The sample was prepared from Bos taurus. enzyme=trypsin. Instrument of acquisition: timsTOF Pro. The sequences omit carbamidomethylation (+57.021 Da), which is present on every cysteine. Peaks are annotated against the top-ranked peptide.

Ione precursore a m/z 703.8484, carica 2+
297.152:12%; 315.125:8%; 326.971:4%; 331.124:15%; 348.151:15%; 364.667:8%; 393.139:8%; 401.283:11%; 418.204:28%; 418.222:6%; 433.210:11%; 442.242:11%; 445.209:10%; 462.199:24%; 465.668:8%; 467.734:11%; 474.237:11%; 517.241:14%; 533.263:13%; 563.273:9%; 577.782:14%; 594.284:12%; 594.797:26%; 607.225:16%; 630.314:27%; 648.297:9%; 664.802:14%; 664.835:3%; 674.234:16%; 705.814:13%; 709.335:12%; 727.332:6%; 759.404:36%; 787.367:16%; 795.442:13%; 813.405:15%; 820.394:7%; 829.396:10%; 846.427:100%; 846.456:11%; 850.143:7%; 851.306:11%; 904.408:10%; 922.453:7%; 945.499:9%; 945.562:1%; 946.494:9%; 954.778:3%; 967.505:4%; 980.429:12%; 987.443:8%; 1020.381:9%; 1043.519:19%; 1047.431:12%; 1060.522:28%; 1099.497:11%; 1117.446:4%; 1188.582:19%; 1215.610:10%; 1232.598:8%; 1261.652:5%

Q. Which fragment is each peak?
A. 401.283 (y3); 759.404 (y6); 846.427 (y7); 945.499 (y8); 1060.522 (y9); 1188.582 (y10); 594.797 (y10^2); 630.314 (y11^2); 462.199 (b4); 648.297 (b6); 1232.598 (b11); 829.396 (y7-NH3); 331.124 (internal-SQD); 946.494 (y8+i)

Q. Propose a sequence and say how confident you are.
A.
1. FAQDVSQDDLIR [99%]

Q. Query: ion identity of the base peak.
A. Assignment for m/z 846.427: y7, i.e. the last 7 residues (SQDDLIR), charge 1+.

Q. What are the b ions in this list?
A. b4, b6 and b11.